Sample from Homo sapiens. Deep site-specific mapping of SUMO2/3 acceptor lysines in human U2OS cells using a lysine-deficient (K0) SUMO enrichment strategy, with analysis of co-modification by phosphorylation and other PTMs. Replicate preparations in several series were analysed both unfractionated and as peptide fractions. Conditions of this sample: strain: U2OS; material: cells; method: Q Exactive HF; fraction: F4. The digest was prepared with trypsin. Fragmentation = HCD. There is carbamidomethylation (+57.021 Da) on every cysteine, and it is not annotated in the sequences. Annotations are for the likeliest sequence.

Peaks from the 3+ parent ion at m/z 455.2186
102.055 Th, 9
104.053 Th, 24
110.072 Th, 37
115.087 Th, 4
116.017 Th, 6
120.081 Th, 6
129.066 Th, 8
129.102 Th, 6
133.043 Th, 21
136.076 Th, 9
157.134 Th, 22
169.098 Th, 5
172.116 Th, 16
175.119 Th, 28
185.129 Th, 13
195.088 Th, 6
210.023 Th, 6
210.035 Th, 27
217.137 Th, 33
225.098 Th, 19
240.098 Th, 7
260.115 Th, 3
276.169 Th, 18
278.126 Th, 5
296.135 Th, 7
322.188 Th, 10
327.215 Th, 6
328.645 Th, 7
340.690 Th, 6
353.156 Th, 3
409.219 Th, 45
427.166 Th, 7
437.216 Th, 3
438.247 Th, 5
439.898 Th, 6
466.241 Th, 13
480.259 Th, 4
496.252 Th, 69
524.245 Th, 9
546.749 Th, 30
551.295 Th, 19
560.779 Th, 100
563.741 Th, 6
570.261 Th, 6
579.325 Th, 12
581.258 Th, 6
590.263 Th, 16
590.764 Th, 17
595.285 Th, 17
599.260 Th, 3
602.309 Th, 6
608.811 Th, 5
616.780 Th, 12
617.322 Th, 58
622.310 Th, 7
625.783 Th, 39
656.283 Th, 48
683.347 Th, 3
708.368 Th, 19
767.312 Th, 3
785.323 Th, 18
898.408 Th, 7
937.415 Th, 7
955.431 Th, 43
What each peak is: y1 +R 175.12, y2 +F 322.19, y4 +SS 496.25, y5 +C 656.28, y5(2+) 328.65, y6 +E 785.32, y7 +L 898.41, y9(2+) +HG 546.75, y10(2+) +S 590.26, y11(2+) +A 625.78, b2 +LA 185.13, b4 +SH 409.22, b5 +G 466.24, b6 +L 579.33, b7 +E 708.37, b9 +CS 955.43, y6-18 767.31, y10-18(2+) 581.26, y11-18(2+) 616.78, b9-18 937.42, a2 157.13, a5 438.25, HG internal 195.09, SH internal 225.10, ASH-18 internal 278.13, ASH internal 296.14, ASHG internal 353.16, HGLE internal 437.22, immonium E 102.06, immonium H 110.07, immonium F 120.08, immonium C(cam) 133.04, y10(2+) M+1 590.76
Sequence: LASHGLECSSFR
Assignment confidence: 99%
Modified residues: only the fixed ones
Calculated monoisotopic mass: 1362.6350 Da
Error: -0.8 ppm
Share of listed intensity explained: 58%
Bonds covered: 11 of 11
Protein: Zinc finger protein 527 (ZNF527, Q8NB42)
Location: 116-127
Residues the ladder does not order: none